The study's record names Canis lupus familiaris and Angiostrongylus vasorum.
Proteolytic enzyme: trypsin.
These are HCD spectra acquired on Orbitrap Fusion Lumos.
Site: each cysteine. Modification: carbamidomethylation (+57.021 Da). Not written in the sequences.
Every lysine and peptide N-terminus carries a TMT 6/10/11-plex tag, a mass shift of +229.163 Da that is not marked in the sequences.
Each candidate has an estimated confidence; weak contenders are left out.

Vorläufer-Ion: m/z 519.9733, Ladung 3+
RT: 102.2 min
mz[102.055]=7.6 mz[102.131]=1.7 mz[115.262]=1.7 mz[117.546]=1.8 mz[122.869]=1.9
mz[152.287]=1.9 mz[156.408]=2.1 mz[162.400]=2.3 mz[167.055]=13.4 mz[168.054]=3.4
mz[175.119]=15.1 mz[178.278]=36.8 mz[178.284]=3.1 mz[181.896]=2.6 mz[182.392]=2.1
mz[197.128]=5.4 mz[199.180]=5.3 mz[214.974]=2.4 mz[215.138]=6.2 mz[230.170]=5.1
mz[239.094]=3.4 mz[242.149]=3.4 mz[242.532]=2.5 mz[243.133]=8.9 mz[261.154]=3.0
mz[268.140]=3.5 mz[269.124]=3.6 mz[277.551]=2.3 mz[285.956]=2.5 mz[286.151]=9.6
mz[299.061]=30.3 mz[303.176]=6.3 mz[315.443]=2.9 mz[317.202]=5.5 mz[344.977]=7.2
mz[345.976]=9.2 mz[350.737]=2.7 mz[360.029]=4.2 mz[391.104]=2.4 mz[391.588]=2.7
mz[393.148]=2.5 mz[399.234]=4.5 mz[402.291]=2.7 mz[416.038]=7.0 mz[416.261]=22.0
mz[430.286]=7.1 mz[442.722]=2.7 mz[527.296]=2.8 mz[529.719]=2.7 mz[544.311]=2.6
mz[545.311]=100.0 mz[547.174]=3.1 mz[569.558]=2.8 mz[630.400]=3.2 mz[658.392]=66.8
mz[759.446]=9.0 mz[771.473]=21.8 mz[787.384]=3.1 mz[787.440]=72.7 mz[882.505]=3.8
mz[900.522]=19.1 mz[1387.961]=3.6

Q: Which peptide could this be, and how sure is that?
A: SLDIELLELQR
Confidence: 99%
Runners-up: n/a

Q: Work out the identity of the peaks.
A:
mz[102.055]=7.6[imm. E] mz[102.131]=1.7[n/a] mz[115.262]=1.7[n/a] mz[117.546]=1.8[n/a] mz[122.869]=1.9[n/a]
mz[152.287]=1.9[n/a] mz[156.408]=2.1[n/a] mz[162.400]=2.3[n/a] mz[167.055]=13.4[n/a] mz[168.054]=3.4[n/a]
mz[175.119]=15.1[y1] mz[178.278]=36.8[n/a] mz[178.284]=3.1[n/a] mz[181.896]=2.6[n/a] mz[182.392]=2.1[n/a]
mz[197.128]=5.4[n/a] mz[199.180]=5.3[n/a] mz[214.974]=2.4[n/a] mz[215.138]=6.2[internal-IE-CO] mz[230.170]=5.1[cleaved tag]
mz[239.094]=3.4[n/a] mz[242.149]=3.4[internal-LQ] mz[242.532]=2.5[n/a] mz[243.133]=8.9[internal-IE] mz[261.154]=3.0[n/a]
mz[268.140]=3.5[n/a] mz[269.124]=3.6[n/a] mz[277.551]=2.3[n/a] mz[285.956]=2.5[n/a] mz[286.151]=9.6[y2-NH3]
mz[299.061]=30.3[n/a] mz[303.176]=6.3[y2] mz[315.443]=2.9[n/a] mz[317.202]=5.5[b1] mz[344.977]=7.2[n/a]
mz[345.976]=9.2[n/a] mz[350.737]=2.7[n/a] mz[360.029]=4.2[n/a] mz[391.104]=2.4[n/a] mz[391.588]=2.7[n/a]
mz[393.148]=2.5[n/a] mz[399.234]=4.5[y3-NH3] mz[402.291]=2.7[a2] mz[416.038]=7.0[n/a] mz[416.261]=22.0[y3]
mz[430.286]=7.1[b2] mz[442.722]=2.7[n/a] mz[527.296]=2.8[y4-H2O] mz[529.719]=2.7[n/a] mz[544.311]=2.6[n/a]
mz[545.311]=100.0[b3] mz[547.174]=3.1[n/a] mz[569.558]=2.8[n/a] mz[630.400]=3.2[a4] mz[658.392]=66.8[b4]
mz[759.446]=9.0[a5] mz[771.473]=21.8[y6] mz[787.384]=3.1[n/a] mz[787.440]=72.7[b5] mz[882.505]=3.8[b6-H2O]
mz[900.522]=19.1[b6] mz[1387.961]=3.6[n/a]

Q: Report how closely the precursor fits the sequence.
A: From the calculated m/z, 519.9732, an error of +0.3 ppm follows.

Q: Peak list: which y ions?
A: y1, y2, y3 and y6.

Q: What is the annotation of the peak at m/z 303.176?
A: mz=303.176; ion=y2; description=the last 2 residues (QR), charge 1+